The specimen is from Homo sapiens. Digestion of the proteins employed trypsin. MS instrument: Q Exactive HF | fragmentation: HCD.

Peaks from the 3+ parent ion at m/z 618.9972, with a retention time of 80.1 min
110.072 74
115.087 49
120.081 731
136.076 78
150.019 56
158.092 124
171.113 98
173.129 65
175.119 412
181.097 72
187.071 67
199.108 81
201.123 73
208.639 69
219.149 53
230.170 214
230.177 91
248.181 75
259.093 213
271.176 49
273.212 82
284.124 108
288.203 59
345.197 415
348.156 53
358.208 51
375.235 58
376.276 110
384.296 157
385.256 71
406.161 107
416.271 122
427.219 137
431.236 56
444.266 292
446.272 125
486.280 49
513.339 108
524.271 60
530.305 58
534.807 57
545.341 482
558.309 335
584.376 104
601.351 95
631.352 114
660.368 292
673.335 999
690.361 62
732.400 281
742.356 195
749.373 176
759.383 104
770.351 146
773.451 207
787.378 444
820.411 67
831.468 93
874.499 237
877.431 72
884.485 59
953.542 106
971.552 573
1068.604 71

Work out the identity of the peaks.
175.119 y1 +R, 288.203 y2 +L, 375.235 y3 +S, 446.272 y4 +A, 545.341 y5 +V, 660.368 y6 +D, 773.451 y7 +L, 874.499 y8 +T, 971.552 y9 +P, 486.280 y9++, 1068.604 y10 +P, 534.807 y10++, 345.197 b1 +(+229.16)-D, 444.266 b2 +V, 558.309 b3 +N, 673.335 b4 +D, 787.378 b5 +N, 158.092 y1-NH3, 271.176 y2-NH3, 358.208 y3-NH3, 953.542 y9-H2O, 770.351 b5-NH3, 416.271 a2, 759.383 a5, 171.113 int(VA), 173.129 int(SL-CO), 181.097 int(PT-H2O), 199.108 int(PT), 201.123 int(SL), 427.219 int(PTLD), 524.271 int(PPTLD), 230.170 cleaved tag

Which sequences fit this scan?
(+229.16)-DVNDNPPTLDVASLR
Confidence in the match: 99%

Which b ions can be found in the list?
b1, b2, b3, b4 and b5.